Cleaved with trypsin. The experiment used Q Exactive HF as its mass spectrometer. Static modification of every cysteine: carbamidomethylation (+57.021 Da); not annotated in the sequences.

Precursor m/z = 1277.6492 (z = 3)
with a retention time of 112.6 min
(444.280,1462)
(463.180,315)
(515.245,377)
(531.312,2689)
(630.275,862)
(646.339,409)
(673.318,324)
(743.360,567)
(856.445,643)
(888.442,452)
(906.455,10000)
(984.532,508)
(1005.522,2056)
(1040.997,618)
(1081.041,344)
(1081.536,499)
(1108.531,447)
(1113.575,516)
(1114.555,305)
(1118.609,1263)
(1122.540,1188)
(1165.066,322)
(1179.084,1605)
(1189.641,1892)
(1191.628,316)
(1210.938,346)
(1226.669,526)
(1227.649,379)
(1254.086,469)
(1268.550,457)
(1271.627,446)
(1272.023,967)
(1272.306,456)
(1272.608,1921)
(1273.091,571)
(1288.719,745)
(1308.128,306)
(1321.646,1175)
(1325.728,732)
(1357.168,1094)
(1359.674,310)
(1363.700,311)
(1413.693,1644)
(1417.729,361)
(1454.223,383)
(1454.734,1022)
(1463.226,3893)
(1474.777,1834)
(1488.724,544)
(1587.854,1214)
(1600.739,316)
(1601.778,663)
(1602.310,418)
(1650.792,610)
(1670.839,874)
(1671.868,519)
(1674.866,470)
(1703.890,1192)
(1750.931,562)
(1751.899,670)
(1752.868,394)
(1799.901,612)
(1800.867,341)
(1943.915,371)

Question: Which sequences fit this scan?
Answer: AEKGEDILKELVETDEGSHYLGEVALVPYDSPISK [99%]

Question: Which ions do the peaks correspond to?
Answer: 906.46: y_8, 1463.23: b_27 2+, 531.31: y_5, 1005.52: y_9, 1189.64: y_11, 1474.78: y_14, 1413.69: b_26 2+, 1179.08: b_21 2+, 444.28: y_4, 1118.61: y_10, 1587.85: y_15, 1122.54: b_20 2+, 1321.65: b_24 2+, 1357.17: b_25 2+, 1454.73: b_27-NH3 2+, 1670.84: b_15, 630.28: b_6, 1288.72: y_12, 1325.73: b_12, 1751.90: y_32 2+, 856.45: b_8, 1041.00: b_19 2+, 1799.90: b_16, 1650.79: b_30 2+, 743.36: b_7, 1750.93: y_16, 1226.67: b_11, 1113.58: b_10, 984.53: b_9, 1081.54: y_20 2+ 13C, 888.44: y_8-H2O, 1271.63: parent-H2O 3+, 646.34: y_6, 1454.22: b_27-H2O 2+, 515.25: b_5, 1943.92: b_18, 1081.04: y_20 2+, 673.32: internal-PYDSPI, 463.18: internal-PYDS, 1359.67: y_25 2+